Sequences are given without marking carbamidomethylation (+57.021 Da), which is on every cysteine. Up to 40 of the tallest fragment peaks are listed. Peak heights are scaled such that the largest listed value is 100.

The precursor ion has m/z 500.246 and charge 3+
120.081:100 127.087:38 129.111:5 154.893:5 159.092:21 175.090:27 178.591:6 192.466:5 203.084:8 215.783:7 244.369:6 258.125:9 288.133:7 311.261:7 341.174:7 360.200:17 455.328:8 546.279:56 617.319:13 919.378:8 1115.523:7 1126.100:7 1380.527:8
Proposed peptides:
#1 AMFSALNFAWANR (prob. 0.90)
Molecular formula: C69H99N19O17S
Monoisotopic mass: 1497.7187 Da
Backbone bonds with an ion: 4 of 12
Protein's organism: Nitrososphaera viennensis
Ions assigned:
ion	m/z
Imm-F	120.081
Imm-W	159.092
a2+	175.090
b2+	203.084
internal AW	258.125
y3+	360.200
y4+	546.279
y5+	617.319

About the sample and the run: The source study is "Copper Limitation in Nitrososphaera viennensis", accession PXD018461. Source species: Nitrososphaera viennensis EN76. Sample details: strain: EN76; material: cells; treatment: copper limitation (TETA chelator); time: 13 days; extract: TRIzol protein extract. The peptides result from digestion with trypsin. Spectra were acquired on Q Exactive Plus. The software merged each recognised isotope cluster into one peak at charge 1.